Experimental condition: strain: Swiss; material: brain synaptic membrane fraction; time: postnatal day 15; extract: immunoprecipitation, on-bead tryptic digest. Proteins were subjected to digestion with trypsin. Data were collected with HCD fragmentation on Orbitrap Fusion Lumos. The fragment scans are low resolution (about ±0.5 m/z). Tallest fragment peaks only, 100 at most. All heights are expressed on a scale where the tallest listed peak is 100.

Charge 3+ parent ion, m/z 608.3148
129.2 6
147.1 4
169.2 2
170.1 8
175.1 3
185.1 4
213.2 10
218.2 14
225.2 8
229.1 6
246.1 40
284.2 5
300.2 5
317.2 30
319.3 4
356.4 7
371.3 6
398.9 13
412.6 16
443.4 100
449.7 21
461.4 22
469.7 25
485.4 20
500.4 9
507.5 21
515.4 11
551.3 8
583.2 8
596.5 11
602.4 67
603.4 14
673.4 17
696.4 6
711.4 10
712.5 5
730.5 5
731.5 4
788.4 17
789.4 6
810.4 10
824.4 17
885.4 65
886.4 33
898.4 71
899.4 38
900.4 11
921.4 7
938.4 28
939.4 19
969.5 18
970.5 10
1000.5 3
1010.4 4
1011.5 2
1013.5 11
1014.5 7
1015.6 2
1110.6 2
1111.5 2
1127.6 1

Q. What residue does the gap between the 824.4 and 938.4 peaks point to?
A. Gap of 114.0 observed, consistent with residue mass 114.0 for asparagine (N).

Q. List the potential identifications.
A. KSHSSPSLNPDASPVTAK - 0.99

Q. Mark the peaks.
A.
y9++ 443.4
y6+ 602.4
y9+ 885.4
y9+ M+1 886.4
b9+ 938.4
b9++ 469.7
b9+ M+1 939.4
y8+ 788.4
y7+ 673.4
b8+ 824.4
b8++ 412.6
y2+ 218.2
y6+ M+1 603.4
y5+ 515.4
b7+ 711.4
y10++ 500.4
b9-NH3+ 921.4
b7++ 356.4
y8+ M+1 789.4
b7+ M+1 712.5
y3+ 319.3
y1+ 147.1

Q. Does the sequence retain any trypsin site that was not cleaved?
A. The number of missed sites is 1: after K1.

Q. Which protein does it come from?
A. PH and SEC7 domain-containing protein 3 (Psd3, Q2PFD7), residues 997 to 1014.

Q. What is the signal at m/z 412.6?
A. The peak at m/z 412.6 comes from b8++, that is, the first 8 residues (KSHSSPSL), charge 2+.